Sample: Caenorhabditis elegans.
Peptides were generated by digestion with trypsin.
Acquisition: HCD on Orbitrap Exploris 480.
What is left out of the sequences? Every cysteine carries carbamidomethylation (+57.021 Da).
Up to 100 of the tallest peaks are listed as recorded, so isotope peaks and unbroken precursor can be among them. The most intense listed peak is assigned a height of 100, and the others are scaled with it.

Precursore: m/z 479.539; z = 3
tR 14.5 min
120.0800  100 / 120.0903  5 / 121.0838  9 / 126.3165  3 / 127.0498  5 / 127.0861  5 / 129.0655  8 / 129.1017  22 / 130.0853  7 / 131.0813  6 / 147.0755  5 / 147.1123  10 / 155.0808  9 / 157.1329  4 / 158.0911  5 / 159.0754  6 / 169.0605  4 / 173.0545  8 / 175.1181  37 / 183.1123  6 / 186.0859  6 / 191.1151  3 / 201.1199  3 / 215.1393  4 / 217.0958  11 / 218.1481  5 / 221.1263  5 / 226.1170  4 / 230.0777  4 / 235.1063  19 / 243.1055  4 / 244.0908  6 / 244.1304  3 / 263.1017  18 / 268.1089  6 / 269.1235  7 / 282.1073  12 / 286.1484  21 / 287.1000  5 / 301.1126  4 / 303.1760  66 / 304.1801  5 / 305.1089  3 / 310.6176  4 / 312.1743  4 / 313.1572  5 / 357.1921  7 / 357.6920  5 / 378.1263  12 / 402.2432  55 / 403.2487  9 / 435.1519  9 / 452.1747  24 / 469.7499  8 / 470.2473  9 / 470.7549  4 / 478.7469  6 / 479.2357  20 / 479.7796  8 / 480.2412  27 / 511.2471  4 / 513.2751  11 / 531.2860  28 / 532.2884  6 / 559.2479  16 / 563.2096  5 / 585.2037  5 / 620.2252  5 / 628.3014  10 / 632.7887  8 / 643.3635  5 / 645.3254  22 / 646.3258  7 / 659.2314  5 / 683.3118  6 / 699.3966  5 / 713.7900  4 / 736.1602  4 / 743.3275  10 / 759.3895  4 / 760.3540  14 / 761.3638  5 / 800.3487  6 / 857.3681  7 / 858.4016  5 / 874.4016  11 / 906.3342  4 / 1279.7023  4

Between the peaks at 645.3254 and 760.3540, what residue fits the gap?
Delta = 115.0286; match: aspartate (D) (residue mass 115.0269).

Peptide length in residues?
Its length is 13 residues.

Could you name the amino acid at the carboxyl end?
Arginine, i.e. R.

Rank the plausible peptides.
FDDGQGGDNEVQR
Posterior probability: 99%

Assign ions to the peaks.
y1: 175.1181
y2: 303.1760
y3: 402.2432
y4: 531.2860
y5: 645.3254
y6: 760.3540
y8: 874.4016
b2: 263.1017
b3: 378.1263
b4: 435.1519
b5: 563.2096
b6: 620.2252
b9: 906.3342
y1-17: 158.0911
y2-17: 286.1484
y4-18: 513.2751
y5-17: 628.3014
y6-17: 743.3275
y7-17: 800.3487
y8-17: 857.3681
b7-18: 659.2314
a2: 235.1063
internal DG: 173.0545
internal GQ: 186.0859
internal DN: 230.0777
internal GQG: 243.1055
internal NE: 244.0908
internal DGQ: 301.1126
immonium F: 120.0800
immonium F isotope: 121.0838
y2 isotope: 304.1801
y3 isotope: 403.2487
y4 isotope: 532.2884
y5 isotope: 646.3258
y6 isotope: 761.3638

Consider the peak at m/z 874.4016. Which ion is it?
At m/z 874.4016 the ion is y8, which denotes the last 8 residues (GGDNEVQR), charge 1+.